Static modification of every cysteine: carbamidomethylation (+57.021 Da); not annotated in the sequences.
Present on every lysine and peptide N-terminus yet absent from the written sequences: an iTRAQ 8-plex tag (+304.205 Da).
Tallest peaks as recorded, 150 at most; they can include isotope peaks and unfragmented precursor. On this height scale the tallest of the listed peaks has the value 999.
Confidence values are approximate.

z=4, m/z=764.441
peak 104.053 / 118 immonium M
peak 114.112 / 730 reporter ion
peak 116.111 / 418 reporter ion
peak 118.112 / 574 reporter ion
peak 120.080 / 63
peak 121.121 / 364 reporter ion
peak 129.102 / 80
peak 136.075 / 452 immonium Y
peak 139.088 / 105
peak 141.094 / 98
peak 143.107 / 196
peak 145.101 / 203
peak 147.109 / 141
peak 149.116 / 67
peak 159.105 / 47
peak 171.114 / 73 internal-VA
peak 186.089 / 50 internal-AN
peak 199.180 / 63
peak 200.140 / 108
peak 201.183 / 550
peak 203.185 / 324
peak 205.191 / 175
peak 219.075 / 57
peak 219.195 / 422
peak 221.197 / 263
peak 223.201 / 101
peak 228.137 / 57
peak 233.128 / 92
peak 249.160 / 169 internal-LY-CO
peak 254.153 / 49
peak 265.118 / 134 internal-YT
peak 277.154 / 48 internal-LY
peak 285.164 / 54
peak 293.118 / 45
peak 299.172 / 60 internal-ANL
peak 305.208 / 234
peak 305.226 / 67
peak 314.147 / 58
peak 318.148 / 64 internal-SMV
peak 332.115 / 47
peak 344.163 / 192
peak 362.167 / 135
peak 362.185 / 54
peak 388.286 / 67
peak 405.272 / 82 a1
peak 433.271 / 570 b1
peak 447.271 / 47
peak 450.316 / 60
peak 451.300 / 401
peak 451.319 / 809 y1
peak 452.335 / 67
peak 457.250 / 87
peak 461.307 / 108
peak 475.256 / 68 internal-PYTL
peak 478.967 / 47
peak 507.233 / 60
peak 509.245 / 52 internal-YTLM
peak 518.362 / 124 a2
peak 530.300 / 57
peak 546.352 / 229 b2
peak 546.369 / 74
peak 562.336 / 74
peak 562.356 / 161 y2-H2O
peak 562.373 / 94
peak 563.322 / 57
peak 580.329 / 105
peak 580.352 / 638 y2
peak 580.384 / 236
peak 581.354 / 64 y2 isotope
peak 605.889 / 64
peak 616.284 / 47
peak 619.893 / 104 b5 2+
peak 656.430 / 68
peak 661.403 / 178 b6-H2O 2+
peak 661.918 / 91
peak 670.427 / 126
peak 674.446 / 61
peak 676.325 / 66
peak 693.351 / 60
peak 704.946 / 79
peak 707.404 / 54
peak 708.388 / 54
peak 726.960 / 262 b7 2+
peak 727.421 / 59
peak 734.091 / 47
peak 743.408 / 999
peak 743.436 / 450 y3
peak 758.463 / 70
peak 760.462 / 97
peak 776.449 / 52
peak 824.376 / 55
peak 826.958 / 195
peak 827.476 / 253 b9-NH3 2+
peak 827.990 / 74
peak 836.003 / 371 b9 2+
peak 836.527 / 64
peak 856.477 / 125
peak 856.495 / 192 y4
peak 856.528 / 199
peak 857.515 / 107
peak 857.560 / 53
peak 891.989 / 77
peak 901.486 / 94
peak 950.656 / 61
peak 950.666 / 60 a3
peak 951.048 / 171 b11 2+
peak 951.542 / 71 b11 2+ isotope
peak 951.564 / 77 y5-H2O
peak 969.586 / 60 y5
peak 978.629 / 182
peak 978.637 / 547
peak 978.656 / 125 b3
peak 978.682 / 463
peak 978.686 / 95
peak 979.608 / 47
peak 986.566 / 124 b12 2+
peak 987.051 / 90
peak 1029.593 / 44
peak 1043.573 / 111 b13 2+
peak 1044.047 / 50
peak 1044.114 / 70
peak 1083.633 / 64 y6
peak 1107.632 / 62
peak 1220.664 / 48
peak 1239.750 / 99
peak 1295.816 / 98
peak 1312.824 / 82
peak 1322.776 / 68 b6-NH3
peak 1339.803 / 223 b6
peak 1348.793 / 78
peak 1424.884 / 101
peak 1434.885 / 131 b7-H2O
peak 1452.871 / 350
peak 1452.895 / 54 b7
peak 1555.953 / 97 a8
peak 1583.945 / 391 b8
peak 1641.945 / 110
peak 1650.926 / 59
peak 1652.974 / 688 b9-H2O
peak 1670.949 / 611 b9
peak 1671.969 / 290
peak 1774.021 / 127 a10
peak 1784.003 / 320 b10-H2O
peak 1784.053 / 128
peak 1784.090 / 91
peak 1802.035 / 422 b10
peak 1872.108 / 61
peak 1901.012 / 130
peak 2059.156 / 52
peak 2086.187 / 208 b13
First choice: QIKPYTLMSMVANLLYEK, very strong
PTMs: only the fixed ones
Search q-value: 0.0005
Protein match: Proteasome subunit beta (PSMB3, A0ABI7YQX7)
Protein's organism: Felis catus

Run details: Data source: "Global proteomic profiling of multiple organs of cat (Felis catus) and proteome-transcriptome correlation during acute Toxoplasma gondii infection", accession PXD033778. Sample: Felis catus. Sample details: time: 7 days post-infection. Protease: trypsin. The data come from TripleTOF 5600.